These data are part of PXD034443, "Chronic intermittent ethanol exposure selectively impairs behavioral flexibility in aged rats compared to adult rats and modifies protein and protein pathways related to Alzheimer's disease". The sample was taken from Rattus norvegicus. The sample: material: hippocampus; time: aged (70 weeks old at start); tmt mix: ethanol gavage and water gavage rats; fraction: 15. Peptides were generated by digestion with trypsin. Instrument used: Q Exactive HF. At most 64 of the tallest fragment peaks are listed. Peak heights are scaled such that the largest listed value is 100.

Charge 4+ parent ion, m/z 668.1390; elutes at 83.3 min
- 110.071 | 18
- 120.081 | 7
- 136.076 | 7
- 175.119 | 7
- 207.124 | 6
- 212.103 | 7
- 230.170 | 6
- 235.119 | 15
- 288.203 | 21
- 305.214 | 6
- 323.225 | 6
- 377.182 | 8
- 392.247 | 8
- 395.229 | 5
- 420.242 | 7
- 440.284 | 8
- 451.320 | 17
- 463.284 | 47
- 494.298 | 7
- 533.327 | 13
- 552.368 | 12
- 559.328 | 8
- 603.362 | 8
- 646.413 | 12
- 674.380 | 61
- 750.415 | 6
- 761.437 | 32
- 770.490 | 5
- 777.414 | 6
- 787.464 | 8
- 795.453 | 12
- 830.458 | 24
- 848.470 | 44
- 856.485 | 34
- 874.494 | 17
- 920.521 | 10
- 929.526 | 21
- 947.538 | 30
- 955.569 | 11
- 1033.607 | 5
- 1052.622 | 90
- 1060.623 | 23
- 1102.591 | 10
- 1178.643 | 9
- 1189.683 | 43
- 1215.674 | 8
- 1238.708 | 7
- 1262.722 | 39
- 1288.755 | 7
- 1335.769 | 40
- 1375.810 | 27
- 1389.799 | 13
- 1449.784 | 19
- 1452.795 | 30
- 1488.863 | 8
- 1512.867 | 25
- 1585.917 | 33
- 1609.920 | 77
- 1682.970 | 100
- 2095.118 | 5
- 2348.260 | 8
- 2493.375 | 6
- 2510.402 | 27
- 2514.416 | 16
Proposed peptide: [+304.2071]-SAPNISLPPVTVHPGQALQLGLR - 99%
PTMs: a TMTpro tag on the N-terminus; Formula: C114[13C]7H202N32[15N]2O33; Precursor mass error: -3.0 ppm; Protein: NHL repeat containing 2 (Nhlrc2, A0ABK0M4I3); Location: 596-618; Observed mass: 2668.527 Da; Residues the ladder does not order: P3-N4, G15-Q16, A17-G21
Matched peaks:
1682.970  y16
1052.622  y10
674.380  b4
463.284  b2
1189.683  y11
856.485  b6-H2O
1585.917  y15
288.203  y2
110.071  imm. H
874.494  b6
235.119  int. HP
1389.799  y13
955.569  y9
1488.863  y14
787.464  b5
392.247  b1
494.298  int. PPVTV
1288.755  y12
175.119  y1
212.103  int. PN
305.214  tag ion
207.124  int. HP-CO
395.229  int. SLPP
770.490  y7